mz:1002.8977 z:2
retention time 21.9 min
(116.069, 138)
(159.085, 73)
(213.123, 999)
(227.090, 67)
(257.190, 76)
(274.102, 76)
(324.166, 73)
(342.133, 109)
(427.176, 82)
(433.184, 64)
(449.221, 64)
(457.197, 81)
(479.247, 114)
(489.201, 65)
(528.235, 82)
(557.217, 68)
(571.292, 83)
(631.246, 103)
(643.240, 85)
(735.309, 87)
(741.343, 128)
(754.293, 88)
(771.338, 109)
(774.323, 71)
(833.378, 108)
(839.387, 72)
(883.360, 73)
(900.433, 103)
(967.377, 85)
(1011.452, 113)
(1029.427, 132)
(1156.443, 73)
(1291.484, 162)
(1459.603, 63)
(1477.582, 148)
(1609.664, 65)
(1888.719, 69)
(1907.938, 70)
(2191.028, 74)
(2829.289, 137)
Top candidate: KPEDWDEEM(+15.99)DGEWEPP (prob. 90%)
Modifications: oxidation on M9
Theoretical neutral mass: 2003.7731 Da
Precursor mass error: +3.9 ppm
Matched intensity: 48%
Bond coverage: 6 of 15
Protein: Calreticulin (CALR, P27797)
Residues: 249-264
Taxon: Homo sapiens
Stretches of unproven order: K1-D6, M9-D10, G11-E12, W13-E14
Annotation: 116.069 (y(1)+) | 213.123 (y(2)+) | 528.235 (y(4)+) | 771.338 (b(6)+) | 1029.427 (b(8)+) | 1291.484 (b(10)+) | 1477.582 (b(12)+) | 324.166 (y(3)-H2O+) | 754.293 (b(6)-NH3+) | 883.360 (b(7)-NH3+) | 342.133 (internal PED) | 643.240 (internal PEDWD)

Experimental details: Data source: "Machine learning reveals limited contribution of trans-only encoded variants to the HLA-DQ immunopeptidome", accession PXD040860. Sample source (organism): Homo sapiens. The sample: run type: fraction series; strain: IHW09031; material: HLA-homozygous B lymphoblastoid cells; medium: RPMI with 15% fetal bovine serum and sodium pyruvate; extract: HLA-DQ-bound peptides (SPVL3 antibody affinity eluate); fraction: RP-HPLC fraction 21. The workflow contained no protease digestion step. Tandem mass spectra were obtained on TripleTOF 5600.